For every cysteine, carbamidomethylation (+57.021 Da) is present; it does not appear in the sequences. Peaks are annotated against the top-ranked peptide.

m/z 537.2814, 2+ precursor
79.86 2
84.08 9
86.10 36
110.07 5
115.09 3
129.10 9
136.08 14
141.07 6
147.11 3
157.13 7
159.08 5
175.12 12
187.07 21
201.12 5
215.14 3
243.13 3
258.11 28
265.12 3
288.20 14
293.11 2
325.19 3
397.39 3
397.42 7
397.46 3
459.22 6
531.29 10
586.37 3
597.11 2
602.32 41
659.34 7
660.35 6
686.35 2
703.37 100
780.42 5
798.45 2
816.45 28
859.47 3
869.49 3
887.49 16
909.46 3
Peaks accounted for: y1 +R (175.12) | y2 +L (288.20) | y4 +NE (531.29) | y5 +A (602.32) | y6 +T (703.37) | y7 +L (816.45) | y8 +A (887.49) | b2 +AD (187.07) | b3 +A (258.11) | y6-17 (686.35) | y7-18 (798.45) | y8-18 (869.49) | a2 (159.08) | internal-LT (215.14) | internal-EL (243.13) | L/I immonium (86.10)
Proposed sequence: ADALTANELR
Conf.: 0.99
Lower-ranked matches: -
PTMs: none
Elemental formula: C44H76N14O17
Bond coverage: 7 of 9
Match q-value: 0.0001
Protein: Septin (S5XLH6)
Protein positions: 232-241
Neutral mass: 1072.548 Da
Residues the ladder does not order: A1-D2, N7-E8

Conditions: Species sampled: Schistosoma mansoni. Recorded for this sample: material: esophageal fragment of adult worm; time: adult, 45 days after mouse infection. Digestion was done with trypsin. The instrument used was Q Exactive HF.